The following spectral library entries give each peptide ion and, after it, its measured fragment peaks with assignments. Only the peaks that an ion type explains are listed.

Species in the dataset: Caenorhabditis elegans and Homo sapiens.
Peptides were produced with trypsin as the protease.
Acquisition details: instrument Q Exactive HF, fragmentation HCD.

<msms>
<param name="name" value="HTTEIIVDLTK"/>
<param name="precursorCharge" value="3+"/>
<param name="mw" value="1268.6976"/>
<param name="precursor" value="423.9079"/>
<m_z>88.040 102.056 110.072 129.102 130.086 147.113 235.107 239.114 248.161 328.186 361.245 451.195 469.204 476.271 554.294 564.279 575.338 582.288 688.425</m_z>
<relInt>18 27 100 74 51 93 18 37 48 17 21 21 62 37 16 11 59 44 13</relInt>
<assignment>"imm D" "imm E" "imm H" "y1-H2O" "y1-NH3" "y1" "b4^2" "b2" "y2" "IVD internal" "y3" "b4-H2O" "b4" "y4" "a5" "b5-H2O" "y5" "b5" "y6"</assignment>
</msms>
Estimated confidence: secure

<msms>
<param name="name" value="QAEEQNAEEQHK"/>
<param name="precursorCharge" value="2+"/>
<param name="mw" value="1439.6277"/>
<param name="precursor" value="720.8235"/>
<m_z>101.071 102.055 110.072 129.102 130.086 147.113 172.108 182.093 183.077 200.103 201.087 240.098 241.082 258.108 259.092 266.161 284.172 311.135 312.119 329.146 394.220 395.206 412.232 440.177 441.162 458.188 483.718 523.263 541.274 568.237 647.771 652.306 670.317 683.267 711.817 741.353 754.301 838.367 855.396 966.427 983.455 1011.400 1094.480 1095.469 1112.497 1139.464 1223.525 1241.539</m_z>
<relInt>38 76 82 27 19 46 85 58 64 74 20 34 60 26 46 52 100 31 70 41 26 26 30 33 29 19 21 21 43 16 17 17 46 15 95 57 17 25 79 40 29 16 12 12 33 28 13 37</relInt>
<assignment>"a1" "imm E" "imm H" "y1-H2O" "y1-NH3" "y1" "a2" "b2-H2O" "b2-NH3" "b2" "AE internal" "EQ-H2O internal" "EE-H2O internal" "EQ internal" "EE internal" "y2-H2O" "y2" "b3-H2O" "b3-NH3" "b3" "y3-H2O" "y3-NH3" "y3" "b4-H2O" "b4-NH3" "b4" "y8-NH3^2" "y4-H2O" "y4" "b5-H2O" "b11^2" "y5-H2O" "y5" "b6-NH3" "p-H2O^2" "y6" "b7-NH3" "y7-NH3" "y7" "y8-NH3" "y8" "b9-H2O" "y9-H2O" "y9-NH3" "y9" "b10-H2O" "y10-H2O" "y10"</assignment>
</msms>
Estimated confidence: secure

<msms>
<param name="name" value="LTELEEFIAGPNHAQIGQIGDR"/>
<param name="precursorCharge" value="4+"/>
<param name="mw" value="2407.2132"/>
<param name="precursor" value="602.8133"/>
<m_z>171.113 175.119 185.129 187.145 197.129 215.139 231.098 233.165 242.149 259.093 261.159 286.142 326.170 344.185 347.167 372.178 460.252 547.790 586.308 588.306 645.333 653.337 673.334 681.848 697.340 708.856 715.353 717.367 758.419 862.420 886.478 957.512 1094.572</m_z>
<relInt>51 65 77 37 29 38 14 15 18 17 15 19 27 22 39 19 26 28 16 14 70 30 22 84 13 25 28 100 29 17 46 69 17</relInt>
<assignment>"IG internal" "y1" "IA internal" "a2" "b2-H2O" "b2" "TE internal" "FI-CO internal" "QI internal" "EE internal" "FI internal" "IGD internal" "b3-H2O" "b3" "y3" "ELE internal" "y4" "y10^2" "b5" "y5" "y6" "y12^2" "y13-NH3^2" "y13^2" "b6-H2O" "y14-NH3^2" "b6" "y14^2" "y7" "b7" "y8" "y9" "y10"</assignment>
</msms>
Estimated confidence: secure

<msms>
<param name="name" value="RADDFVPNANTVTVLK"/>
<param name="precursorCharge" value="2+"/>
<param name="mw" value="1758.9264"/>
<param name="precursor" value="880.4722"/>
<m_z>129.102 130.087 147.113 173.129 183.113 201.123 212.103 216.097 242.187 260.197 283.141 343.171 359.265 397.183 458.199 460.314 493.739 498.231 592.279 601.284 605.267 641.812 676.343 687.311 692.340 692.839 701.343 704.337 871.461 871.967 915.436 986.471 1056.608 1100.509 1183.551 1201.563 1272.635 1300.631 1302.743 1383.667 1401.675 1472.752 1500.742 1585.834 1613.817</m_z>
<relInt>29 16 33 6 5 15 8 7 6 42 6 16 11 15 36 19 7 8 19 42 10 10 14 4 8 9 14 100 5 8 10 15 12 13 8 14 12 11 4 13 10 14 13 7 7</relInt>
<assignment>"y1-H2O" "y1-NH3" "y1" "TV-CO internal" "TV-H2O internal" "TV internal" "PN internal" "NT internal" "y2-H2O" "y2" "PNA internal" "b3" "y3" "PNAN internal" "b4" "y4" "b9^2" "PNANT internal" "b11-H2O^2" "b11^2" "b5" "b12-H2O^2" "a6" "b6-NH3" "b13-H2O^2" "b13-H2O^2+i" "b13^2" "b6" "p-H2O^2" "p-H2O^2+i" "b8" "b9" "y10" "b10" "b11-H2O" "b11" "a12" "b12" "y12" "b13-H2O" "b13" "a14" "b14" "y15-H2O" "b15"</assignment>
</msms>
Estimated confidence: secure

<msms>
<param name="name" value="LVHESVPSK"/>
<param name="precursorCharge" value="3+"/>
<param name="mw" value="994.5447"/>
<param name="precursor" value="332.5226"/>
<m_z>70.066 72.081 74.061 84.045 84.081 86.097 102.055 110.072 129.102 130.087 147.113 157.097 166.103 185.092 185.165 216.136 234.145 237.135 267.109 313.188 336.130 350.220 354.139 366.177 392.203 453.208 479.262 548.281 566.295 646.341</m_z>
<relInt>30 58 12 11 28 100 16 32 41 23 49 13 22 11 6 9 43 17 12 6 9 11 7 4 14 6 5 7 9 4</relInt>
<assignment>"imm P" "imm V" "y1^2" "imm E-H2O" "imm K-NH3" "imm L/I" "imm E" "imm H" "y1-H2O" "y1-NH3" "y1" "y3-H2O^2" "y3^2" "PS internal" "a2" "y2-H2O" "y2" "VH internal" "HE internal" "y3-H2O" "HES-H2O internal" "b3" "HES internal" "VHE internal" "y7^2" "VHES internal" "b4" "b5-H2O" "b5" "y6"</assignment>
</msms>
Estimated confidence: secure

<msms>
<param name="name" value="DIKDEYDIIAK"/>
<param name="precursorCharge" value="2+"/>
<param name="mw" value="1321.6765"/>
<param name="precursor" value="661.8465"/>
<m_z>102.056 129.102 130.087 136.076 147.113 157.134 185.129 200.139 201.123 218.150 229.118 242.185 244.130 245.076 331.234 357.214 408.142 444.320 472.240 523.167 539.279 547.791 559.344 601.285 604.335 722.413 764.347 851.450 879.373 948.467 966.480 992.460 1094.578</m_z>
<relInt>2 100 17 8 31 2 3 6 50 33 5 3 4 6 11 3 4 7 5 12 5 17 2 2 2 4 10 5 8 3 17 4 5</relInt>
<assignment>"imm E" "y1-H2O" "y1-NH3" "imm Y" "y1" "IA-CO internal" "IA internal" "y2-H2O" "a2" "y2" "b2" "IK internal" "KD internal" "DE internal" "y3" "b3" "DEY internal" "y4" "b4" "DEYD internal" "y9-NH3^2" "y9^2" "y5" "b5" "y10^2" "y6" "b6" "y7" "b7" "y8-H2O" "y8" "b8" "y9"</assignment>
</msms>
Estimated confidence: secure